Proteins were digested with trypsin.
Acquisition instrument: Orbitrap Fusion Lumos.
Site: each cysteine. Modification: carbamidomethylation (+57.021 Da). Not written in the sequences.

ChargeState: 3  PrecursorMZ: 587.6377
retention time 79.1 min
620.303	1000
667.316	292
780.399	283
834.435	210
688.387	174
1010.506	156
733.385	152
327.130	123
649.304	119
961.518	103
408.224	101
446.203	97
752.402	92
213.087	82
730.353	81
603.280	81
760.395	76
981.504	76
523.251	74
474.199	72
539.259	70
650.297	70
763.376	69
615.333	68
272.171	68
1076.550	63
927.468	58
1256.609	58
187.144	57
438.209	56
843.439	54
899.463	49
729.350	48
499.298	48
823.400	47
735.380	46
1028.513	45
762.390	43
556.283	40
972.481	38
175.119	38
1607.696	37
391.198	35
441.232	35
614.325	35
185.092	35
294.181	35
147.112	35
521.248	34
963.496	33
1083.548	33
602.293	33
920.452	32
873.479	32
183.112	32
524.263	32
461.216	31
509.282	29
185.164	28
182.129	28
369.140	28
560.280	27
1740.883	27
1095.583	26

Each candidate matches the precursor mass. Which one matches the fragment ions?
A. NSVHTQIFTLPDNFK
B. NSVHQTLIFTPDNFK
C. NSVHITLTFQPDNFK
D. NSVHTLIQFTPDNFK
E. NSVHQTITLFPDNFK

A
Matched b and y ions: 14 for A, 9 for B, 6 for C, 7 for D and 10 for E.

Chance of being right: 99%
Labelled peaks: [(147.11, "y(1)"), (185.09, "internal PD-CO"), (213.09, "internal PD"), (294.18, "y(2)"), (327.13, "internal PDN"), (391.20, "y(3)-NH3"), (408.22, "y(3)"), (438.21, "b(4)"), (474.20, "internal PDNF"), (521.25, "b(5)-H2O"), (523.25, "y(4)"), (539.26, "b(5)"), (602.29, "y(5)-H2O"), (603.28, "y(5)-NH3"), (620.30, "y(5)"), (649.30, "b(6)-H2O"), (667.32, "b(6)"), (733.39, "y(6)"), (752.40, "a(7)"), (762.39, "b(7)-H2O"), (763.38, "b(7)-NH3"), (780.40, "b(7)"), (834.44, "y(7)"), (927.47, "b(8)"), (963.50, "y(8)-H2O"), (981.50, "y(8)"), (1010.51, "b(9)-H2O"), (1028.51, "b(9)")]